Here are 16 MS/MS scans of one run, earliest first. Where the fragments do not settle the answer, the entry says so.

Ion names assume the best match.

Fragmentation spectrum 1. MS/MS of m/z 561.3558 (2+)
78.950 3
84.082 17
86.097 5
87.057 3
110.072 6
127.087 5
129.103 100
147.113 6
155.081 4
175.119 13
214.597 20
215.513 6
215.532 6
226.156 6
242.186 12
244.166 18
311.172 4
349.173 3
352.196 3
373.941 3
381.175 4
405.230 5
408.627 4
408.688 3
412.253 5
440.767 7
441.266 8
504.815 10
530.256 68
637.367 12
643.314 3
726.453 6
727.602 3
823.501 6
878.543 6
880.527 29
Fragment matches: y1-18 at 129.103; y8 at 880.527; y2 at 244.166; imm(K-17) at 84.082; b2 at 242.186; y9^2 at 504.815; y8^2 at 440.767; y6 at 726.453; y1 at 147.113; y7 at 823.501; y2-18 at 226.156; b8 at 878.543; imm(L/I) at 86.097; y7^2 at 412.253; internal GPPE at 381.175
Sequence: LKGPPEKKPK
Est. probability: 98%
PTMs: none
Error: +0.2 ppm
Share of listed intensity explained: 56%
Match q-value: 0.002

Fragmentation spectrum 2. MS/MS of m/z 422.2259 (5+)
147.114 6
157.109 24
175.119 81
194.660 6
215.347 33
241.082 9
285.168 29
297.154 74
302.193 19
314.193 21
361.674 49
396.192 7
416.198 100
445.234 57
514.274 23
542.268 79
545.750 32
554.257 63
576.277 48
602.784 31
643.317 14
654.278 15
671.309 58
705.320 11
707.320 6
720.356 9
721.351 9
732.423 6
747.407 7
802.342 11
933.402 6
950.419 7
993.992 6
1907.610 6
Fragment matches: -
Sequence: not identified

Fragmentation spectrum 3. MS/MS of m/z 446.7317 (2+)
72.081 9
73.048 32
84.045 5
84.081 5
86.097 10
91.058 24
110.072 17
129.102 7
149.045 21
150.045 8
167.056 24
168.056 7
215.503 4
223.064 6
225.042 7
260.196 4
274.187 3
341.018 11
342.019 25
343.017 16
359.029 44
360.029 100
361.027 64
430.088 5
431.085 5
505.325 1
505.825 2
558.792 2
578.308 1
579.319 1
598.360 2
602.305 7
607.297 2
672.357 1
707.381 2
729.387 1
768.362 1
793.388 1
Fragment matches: imm(L/I) at 86.097; imm(K-17) at 84.081; imm(E-18) at 84.045
Sequence: KMLEESR
Est. probability: 30%

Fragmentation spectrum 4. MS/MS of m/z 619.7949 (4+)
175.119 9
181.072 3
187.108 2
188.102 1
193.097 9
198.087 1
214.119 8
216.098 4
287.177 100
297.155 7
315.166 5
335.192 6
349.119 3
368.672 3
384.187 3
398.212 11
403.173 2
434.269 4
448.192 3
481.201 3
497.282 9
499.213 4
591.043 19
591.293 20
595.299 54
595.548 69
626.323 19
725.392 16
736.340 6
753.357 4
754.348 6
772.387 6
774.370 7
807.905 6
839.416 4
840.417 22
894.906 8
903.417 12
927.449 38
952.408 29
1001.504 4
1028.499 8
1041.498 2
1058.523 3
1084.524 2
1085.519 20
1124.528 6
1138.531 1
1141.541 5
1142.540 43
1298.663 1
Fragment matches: -
Sequence: unidentified

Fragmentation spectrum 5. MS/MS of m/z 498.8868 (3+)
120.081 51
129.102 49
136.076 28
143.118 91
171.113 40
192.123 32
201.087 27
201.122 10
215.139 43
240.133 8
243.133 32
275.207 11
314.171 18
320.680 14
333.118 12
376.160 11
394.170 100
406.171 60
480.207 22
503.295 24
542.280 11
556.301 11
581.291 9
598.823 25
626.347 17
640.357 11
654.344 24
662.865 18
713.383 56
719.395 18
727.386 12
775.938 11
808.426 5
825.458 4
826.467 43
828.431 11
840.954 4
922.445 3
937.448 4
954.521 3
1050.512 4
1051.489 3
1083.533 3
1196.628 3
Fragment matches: -
Sequence: none found

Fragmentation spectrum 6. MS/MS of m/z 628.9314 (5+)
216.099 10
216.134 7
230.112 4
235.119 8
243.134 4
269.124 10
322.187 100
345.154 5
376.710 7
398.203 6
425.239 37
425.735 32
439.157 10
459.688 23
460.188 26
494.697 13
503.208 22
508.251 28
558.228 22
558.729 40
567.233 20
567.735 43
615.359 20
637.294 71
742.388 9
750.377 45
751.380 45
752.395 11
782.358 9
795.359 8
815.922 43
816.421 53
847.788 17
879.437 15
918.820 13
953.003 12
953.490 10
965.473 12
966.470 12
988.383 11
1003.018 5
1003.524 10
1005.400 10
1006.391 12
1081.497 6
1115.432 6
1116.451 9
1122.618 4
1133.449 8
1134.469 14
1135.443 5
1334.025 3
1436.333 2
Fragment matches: -
Sequence: no peptide assigned

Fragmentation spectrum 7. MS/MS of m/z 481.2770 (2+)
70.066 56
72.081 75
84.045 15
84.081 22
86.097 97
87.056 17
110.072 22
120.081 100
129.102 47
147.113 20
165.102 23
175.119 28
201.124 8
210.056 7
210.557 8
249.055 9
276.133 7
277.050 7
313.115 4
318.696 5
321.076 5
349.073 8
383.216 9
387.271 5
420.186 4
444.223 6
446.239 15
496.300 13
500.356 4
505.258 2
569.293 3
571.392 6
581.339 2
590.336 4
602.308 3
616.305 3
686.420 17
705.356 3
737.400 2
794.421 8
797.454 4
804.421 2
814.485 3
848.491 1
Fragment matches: imm(F) at 120.081; imm(L/I) at 86.097; y1 at 175.119; y6 at 686.420; b4 at 446.239; imm(Q-17) at 84.045; b2 at 276.133; y7-17 at 797.454; y7 at 814.485
Sequence: FQGLLLDR
Est. probability: 45%

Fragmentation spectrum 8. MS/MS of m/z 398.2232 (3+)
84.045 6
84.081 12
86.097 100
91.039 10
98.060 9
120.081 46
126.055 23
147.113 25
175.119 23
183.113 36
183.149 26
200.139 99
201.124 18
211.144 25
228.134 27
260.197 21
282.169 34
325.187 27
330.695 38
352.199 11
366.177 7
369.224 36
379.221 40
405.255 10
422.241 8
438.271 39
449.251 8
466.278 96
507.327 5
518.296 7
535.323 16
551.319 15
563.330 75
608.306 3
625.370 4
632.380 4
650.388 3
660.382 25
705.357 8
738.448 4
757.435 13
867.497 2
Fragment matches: -
Sequence: no confident match
Some peaks fit a peptide that may have been co-isolated: NLPLPPPPPPR/3 at m/z 398.90, with y1 at 175.119; b2 at 228.134; b3 at 325.187; y3 at 369.224; b4 at 438.271; y4 at 466.278; b5 at 535.323; y5 at 563.330; b6 at 632.380; y6 at 660.382; y7 at 757.435

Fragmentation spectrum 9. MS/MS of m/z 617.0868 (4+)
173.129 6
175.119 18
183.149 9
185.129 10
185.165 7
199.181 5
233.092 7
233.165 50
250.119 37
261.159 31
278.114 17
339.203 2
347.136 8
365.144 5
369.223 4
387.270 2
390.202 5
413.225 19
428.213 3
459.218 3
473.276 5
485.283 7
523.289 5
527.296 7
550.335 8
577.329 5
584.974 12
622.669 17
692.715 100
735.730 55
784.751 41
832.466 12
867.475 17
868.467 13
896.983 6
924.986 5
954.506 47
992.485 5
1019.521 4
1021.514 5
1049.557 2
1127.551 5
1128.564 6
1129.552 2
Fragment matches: y19^3 at 692.715; y20^3 at 735.730; a2 at 233.165; y21^3 at 784.751; b2 at 261.159; y3 at 413.225; y1 at 175.119; y17^3 at 622.669; y16^3 at 584.974; y10^2 at 577.329; y17-17^2 at 924.986; b3 at 390.202
Sequence: IFEPILGEGRAESVLLRGDHTR
Est. probability: 90%
PTMs: none
Error: -0.2 ppm
Share of listed intensity explained: 56%
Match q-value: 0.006

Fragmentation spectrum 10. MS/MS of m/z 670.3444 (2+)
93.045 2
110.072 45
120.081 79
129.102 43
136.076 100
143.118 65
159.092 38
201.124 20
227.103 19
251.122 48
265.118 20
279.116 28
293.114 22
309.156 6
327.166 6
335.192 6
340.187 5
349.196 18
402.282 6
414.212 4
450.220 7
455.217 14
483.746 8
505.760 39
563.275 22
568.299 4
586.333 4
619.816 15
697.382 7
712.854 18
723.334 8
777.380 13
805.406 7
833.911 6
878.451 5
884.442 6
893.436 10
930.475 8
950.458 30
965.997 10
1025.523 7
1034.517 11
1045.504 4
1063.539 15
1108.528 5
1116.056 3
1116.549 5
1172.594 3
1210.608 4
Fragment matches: -
Sequence: unidentified

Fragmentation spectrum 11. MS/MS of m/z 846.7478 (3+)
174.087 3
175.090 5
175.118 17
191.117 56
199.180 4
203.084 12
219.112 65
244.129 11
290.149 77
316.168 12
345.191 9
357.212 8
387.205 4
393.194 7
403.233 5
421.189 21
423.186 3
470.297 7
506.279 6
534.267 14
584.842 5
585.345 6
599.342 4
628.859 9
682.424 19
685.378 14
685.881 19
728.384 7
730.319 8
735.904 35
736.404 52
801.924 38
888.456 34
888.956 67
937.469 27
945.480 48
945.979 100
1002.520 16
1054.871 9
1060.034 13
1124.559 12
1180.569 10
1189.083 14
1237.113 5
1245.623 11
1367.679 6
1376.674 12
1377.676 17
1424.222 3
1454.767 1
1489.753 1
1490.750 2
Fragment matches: -
Sequence: no reliable match
Some peaks fit a peptide that may have been co-isolated: AFAMIIDKLEEDINSSMTNSTAASRPPVTLR/4 at m/z 845.43, with y1 at 175.118; b2 at 219.112; b3 at 290.149; b4 at 421.189; y6 at 682.424; b12 at 1376.674; b13 at 1489.753

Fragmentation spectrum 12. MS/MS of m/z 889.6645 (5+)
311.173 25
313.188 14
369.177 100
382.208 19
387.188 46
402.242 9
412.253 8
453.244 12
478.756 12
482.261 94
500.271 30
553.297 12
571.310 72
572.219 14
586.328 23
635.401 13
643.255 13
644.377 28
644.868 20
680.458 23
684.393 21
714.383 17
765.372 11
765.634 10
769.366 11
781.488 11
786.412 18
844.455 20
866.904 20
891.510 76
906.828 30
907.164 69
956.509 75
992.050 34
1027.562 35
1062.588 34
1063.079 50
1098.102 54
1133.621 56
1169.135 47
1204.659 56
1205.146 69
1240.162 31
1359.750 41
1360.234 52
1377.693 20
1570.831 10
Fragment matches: -
Sequence: unknown

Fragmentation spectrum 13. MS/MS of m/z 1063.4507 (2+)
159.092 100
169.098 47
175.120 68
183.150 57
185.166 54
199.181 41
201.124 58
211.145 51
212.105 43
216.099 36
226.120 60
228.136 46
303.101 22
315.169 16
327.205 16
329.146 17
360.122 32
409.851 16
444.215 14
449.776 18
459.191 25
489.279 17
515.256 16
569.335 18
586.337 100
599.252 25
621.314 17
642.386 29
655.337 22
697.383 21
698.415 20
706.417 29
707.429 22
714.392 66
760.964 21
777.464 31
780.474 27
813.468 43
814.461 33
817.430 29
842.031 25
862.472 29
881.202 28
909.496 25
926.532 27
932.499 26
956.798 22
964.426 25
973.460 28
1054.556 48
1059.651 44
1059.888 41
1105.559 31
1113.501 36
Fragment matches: -
Sequence: not identified

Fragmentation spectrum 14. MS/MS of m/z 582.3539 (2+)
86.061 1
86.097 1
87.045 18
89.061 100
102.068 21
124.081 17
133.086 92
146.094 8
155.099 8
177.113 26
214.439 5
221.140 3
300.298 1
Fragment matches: -
Sequence: not identified

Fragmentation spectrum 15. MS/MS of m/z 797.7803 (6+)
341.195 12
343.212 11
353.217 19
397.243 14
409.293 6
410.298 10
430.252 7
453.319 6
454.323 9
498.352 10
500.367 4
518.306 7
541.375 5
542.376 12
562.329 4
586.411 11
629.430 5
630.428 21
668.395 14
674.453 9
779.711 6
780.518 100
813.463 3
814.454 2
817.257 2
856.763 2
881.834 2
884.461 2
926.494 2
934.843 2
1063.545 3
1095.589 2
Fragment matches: -
Sequence: none found

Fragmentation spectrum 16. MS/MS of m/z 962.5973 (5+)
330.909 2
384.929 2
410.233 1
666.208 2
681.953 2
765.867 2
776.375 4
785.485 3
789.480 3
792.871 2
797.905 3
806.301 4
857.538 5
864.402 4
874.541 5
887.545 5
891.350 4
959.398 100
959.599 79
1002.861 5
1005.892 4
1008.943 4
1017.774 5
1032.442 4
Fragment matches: -
Sequence: none found

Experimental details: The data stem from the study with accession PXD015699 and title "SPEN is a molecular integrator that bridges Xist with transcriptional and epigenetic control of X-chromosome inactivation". Sample organism: Mus musculus. Sample conditions: material: nuclear extract; extract: GFP-trap immunoprecipitate. The peptides result from digestion with trypsin. Peptides were fragmented with HCD and the spectra were recorded on Q Exactive HF-X.